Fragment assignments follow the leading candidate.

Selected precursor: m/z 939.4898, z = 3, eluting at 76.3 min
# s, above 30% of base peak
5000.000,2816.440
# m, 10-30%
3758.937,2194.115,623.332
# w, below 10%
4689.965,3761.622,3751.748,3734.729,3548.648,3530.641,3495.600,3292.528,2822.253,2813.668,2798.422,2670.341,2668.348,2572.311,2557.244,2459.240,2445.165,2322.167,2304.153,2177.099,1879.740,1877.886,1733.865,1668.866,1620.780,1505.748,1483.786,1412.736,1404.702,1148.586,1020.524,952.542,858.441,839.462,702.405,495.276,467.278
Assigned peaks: 702.405 = y6; 839.462 = y7 +H; 952.542 = y8 +I; 1412.736 = y12; 1483.786 = y13 +A; 1668.866 = y15 +GQ; 2572.311 = y24; 1020.524 = b10; 1148.586 = b11 +Q; 1404.702 = b14 +GQA; 1505.748 = b15 +T; 1620.780 = b16 +D; 1733.865 = b17 +I; 2557.244 = b24; 2670.341 = b25 +I; 858.441 = b17-H2O(2+); 2816.440 = parent
Plausible peptides:
#1 IMVHQPSGGIQGQATDIMIHAEEIIK | 0.90
Modified residues: none
Theoretical neutral mass: 2815.4361 Da
Precursor error: +4.1 ppm
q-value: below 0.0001
Precursor neutral mass: 2815.448 Da

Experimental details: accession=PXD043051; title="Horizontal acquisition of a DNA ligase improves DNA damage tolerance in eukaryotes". Taxon: Adineta vaga. Recorded for this sample: material: whole animal soluble protein extract. Proteolytic enzyme: trypsin. Tandem mass spectra were obtained on timsTOF Pro.